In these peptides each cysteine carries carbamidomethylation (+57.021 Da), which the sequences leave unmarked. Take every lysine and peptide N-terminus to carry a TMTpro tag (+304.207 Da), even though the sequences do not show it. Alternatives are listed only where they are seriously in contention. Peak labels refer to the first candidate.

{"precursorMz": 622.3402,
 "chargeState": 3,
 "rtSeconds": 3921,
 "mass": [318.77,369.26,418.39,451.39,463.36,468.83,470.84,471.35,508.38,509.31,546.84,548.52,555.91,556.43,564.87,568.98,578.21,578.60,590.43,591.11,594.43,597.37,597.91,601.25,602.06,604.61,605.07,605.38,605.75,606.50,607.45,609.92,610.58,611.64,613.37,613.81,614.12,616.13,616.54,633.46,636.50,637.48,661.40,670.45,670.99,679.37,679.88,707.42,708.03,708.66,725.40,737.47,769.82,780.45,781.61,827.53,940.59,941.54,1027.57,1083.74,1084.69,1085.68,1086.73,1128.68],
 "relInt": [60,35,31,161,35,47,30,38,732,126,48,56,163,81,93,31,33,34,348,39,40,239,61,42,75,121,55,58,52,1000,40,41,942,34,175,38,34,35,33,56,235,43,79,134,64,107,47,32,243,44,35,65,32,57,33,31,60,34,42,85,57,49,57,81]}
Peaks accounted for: 451.39 y1 +K, 508.38 y2 +G, 636.50 y3 +Q, 737.47 y4 +T, 633.46 b4, 780.45 b5 +F, 940.59 b6 +C, 470.84 b6^2+, 1027.57 b7 +S, 1128.68 b8 +T, 564.87 b8^2+, 679.37 b10^2+ +TQ, 708.03 b11^2+ +G, 555.91 b8-H2O^2+, 606.50 b9-H2O^2+, 670.45 b10-H2O^2+, 509.31 y2 iso1, 637.48 y3 iso1, 781.61 b5 iso1, 941.54 b6 iso1
Match: GTGLFCSTTQGK
Reliability: 0.99
Modified residues: only the fixed ones | Elemental formula: C68[13C]14H135N17[15N]4O25S | Calculated monoisotopic mass: 1864.0010 Da | Matched intensity: 49% | Bonds covered: 8 of 11 | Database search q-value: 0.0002 | Protein: Alpha-mannosidase 2 (MAN2A1, Q16706) | Location: 1083-1094 | Protein's organism: Homo sapiens | Measured neutral mass: 1863.999 Da

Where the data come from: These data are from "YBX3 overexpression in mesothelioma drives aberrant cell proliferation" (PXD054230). Sample species: Homo sapiens. The sample: material: cultured cells; extract: OOPS interface (RNA-bound proteins); mixed conditions: mesothelioma patient-derived cell lines 7T, 8T, 13T and healthy primary control cells. The protein sample was treated with trypsin for digestion. Instrument: Orbitrap Fusion Lumos; fragmentation: CID. Fragment masses are of low resolution, good to about 0.5 m/z.